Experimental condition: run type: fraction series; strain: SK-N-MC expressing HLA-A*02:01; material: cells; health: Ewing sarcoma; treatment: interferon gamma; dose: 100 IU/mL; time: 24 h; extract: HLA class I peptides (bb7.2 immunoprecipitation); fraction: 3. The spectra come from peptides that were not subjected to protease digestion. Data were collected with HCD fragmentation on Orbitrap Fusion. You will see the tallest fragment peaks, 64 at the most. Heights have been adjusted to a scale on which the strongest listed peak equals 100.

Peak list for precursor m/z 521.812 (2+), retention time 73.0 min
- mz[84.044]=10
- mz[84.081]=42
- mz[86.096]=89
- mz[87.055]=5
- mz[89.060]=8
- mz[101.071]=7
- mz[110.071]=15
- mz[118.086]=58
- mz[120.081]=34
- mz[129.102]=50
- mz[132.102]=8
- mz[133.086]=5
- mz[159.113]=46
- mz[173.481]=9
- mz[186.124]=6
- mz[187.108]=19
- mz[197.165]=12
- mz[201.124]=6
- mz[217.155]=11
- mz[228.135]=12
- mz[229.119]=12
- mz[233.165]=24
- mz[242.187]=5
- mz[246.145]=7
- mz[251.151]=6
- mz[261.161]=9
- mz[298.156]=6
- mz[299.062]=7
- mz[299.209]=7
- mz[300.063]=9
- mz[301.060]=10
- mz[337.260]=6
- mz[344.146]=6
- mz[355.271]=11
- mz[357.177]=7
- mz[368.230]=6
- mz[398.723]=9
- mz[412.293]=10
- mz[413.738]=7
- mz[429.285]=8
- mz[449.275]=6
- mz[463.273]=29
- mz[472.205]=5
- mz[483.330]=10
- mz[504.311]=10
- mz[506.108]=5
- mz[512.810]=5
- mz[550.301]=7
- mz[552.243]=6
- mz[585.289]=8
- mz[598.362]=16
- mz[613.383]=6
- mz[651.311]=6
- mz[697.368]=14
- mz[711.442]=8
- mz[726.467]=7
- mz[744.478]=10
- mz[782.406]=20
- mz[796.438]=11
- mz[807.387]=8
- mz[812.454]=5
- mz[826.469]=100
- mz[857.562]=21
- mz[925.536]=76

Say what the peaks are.
118.086: y(1) +V
217.155: y(2) +V
242.187: b(2) +KI
355.271: b(3) +L
412.293: b(4) +G
483.330: b(5) +A
598.362: b(6) +D
711.442: b(7) +L
826.469: b(8) +D
413.738: b(8)^2+
925.536: b(9) +V
463.273: b(9)^2+
337.260: b(3)-18
233.165: b(5)-18^2+
512.810: precursor-18^2+
201.124: int(DL-28)
229.119: int(DL)
344.146: int(DLD)
357.177: int(LGAD)
84.081: imm(K-17)
86.096: imm(L/I)

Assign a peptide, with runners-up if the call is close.
KILGADLDVV
How sure: 99%

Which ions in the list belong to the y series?
y1 and y2.

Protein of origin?
NADPH--cytochrome P450 reductase (POR, P16435), residues 336 to 345.

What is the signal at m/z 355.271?
The signal at m/z 355.271 corresponds to b(3), namely the first 3 residues (KIL), charge 1+.